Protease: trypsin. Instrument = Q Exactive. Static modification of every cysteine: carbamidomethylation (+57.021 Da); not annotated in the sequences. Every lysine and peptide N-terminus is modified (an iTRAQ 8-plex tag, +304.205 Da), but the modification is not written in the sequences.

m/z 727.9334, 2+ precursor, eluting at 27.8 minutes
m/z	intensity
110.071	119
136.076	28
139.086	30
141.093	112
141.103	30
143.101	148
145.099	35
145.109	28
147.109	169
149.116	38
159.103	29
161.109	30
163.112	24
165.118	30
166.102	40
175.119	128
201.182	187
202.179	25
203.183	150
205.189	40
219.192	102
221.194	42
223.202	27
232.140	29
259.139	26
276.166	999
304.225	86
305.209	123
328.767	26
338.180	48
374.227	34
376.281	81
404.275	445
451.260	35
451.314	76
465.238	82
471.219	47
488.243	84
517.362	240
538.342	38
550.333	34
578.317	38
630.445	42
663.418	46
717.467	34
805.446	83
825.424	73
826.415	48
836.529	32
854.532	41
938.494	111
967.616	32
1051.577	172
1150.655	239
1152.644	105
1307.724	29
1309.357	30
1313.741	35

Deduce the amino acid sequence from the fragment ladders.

The precursor at m/z 727.9334, charge 2+, has a neutral mass of 1453.852 Da.

y ions: C-terminus first, starting mass water plus a proton (19.018):
y1 175.119: +156.101 = R
y2 276.166: +101.047 = T
y4 488.243: +212.077 = possibly D + P (order not shown)
y? 825.424: +337.181 = a gap (residues unknown)
y? 938.494: +113.070 = L/I
y? 1051.577: +113.083 = L/I
From the end of the y ladder to the whole peptide (MH+): 403.28 = V with the terminal +304.21

b series, read from the N-terminus, beginning at a proton (1.007):
b1 404.275: +403.268 = V with the terminal +304.21
b2 517.362: +113.087 = L/I
b3 630.445: +113.083 = L/I
b4 717.467: +87.022 = S
b5 854.532: +137.065 = H
b6 967.616: +113.084 = L/I

The steps fix VLLSHL[212.077]TR, where a mass stands for residues that they leave open. Read L as L or I.

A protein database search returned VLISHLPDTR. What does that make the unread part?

PD weighs 212.080, for the gap of 212.077.
The whole peptide comes to 1453.856 Da, against 1453.852 measured.

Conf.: confident
Marked peaks: H immonium at 110.071, y1 at 175.119, y2-NH3 at 259.139, y2 at 276.166, tag ion at 305.209, internal ISH at 338.180, a1 at 376.281, b1 at 404.275, internal LISH at 451.260, y4-NH3 at 471.219, y4 at 488.243, b2 at 517.362, b3 at 630.445, b4 at 717.467, y7 at 825.424, b5-H2O at 836.529, b5 at 854.532, y8 at 938.494, b6 at 967.616, y9 at 1051.577